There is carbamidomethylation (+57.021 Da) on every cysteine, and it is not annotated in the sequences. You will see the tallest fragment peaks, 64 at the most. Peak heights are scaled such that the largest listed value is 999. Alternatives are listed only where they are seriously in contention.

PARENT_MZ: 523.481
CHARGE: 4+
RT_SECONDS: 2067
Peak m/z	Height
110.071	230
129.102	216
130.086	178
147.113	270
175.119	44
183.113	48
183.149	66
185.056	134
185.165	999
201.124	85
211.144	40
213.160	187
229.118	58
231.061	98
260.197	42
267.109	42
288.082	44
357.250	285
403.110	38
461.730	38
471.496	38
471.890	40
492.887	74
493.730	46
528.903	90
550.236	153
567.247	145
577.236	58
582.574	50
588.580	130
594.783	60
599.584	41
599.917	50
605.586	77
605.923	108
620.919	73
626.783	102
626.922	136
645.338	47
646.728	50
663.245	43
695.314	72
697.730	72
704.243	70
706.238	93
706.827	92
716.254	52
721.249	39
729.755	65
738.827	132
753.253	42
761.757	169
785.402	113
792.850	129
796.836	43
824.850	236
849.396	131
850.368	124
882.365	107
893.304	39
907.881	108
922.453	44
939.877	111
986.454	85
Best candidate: VIDN[Deamidated]GDSHHEHGM[Oxidation]CQPLK
Estimated probability: 0.98
Mods: deamidation on N4 and oxidation on M13 | Monoisotopic mass: 2089.8946 Da | Protein's organism: Dehalobacter restrictus
What each peak is: 147.113 -> y1, 260.197 -> y2, 357.250 -> y3, 645.338 -> y5, 849.396 -> y7, 986.454 -> y8, 493.730 -> y8(2+), 626.783 -> y10(2+), 695.314 -> y11(2+), 738.827 -> y12(2+), 492.887 -> y12(3+), 824.850 -> y14(2+), 550.236 -> y14(3+), 882.365 -> y15(2+), 588.580 -> y15(3+), 939.877 -> y16(2+), 626.922 -> y16(3+), 213.160 -> b2, 129.102 -> y1-H2O, 130.086 -> y1-NH3, 785.402 -> y7-CH4SO, 922.453 -> y8-CH4SO, 461.730 -> y8-CH4SO(2+), 594.783 -> y10-CH4SO(2+), 706.827 -> y12-CH4SO(2+), 792.850 -> y14-CH4SO(2+), 850.368 -> y15-CH4SO(2+), 907.881 -> y16-CH4SO(2+), 185.165 -> a2, 183.149 -> PL-CO internal, 201.124 -> ID-CO internal, 211.144 -> PL internal, 229.118 -> ID internal, 231.061 -> DN[Deamidated] internal, 267.109 -> HE internal, 288.082 -> DN[Deamidated]G internal, 403.110 -> DN[Deamidated]GD internal, 110.071 -> immonium H

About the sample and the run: In terms of species, the sample is from Dehalobacter restrictus. The sample was digested using trypsin. For these measurements the instrument was Orbitrap Exploris 480 and fragmentation was done by HCD.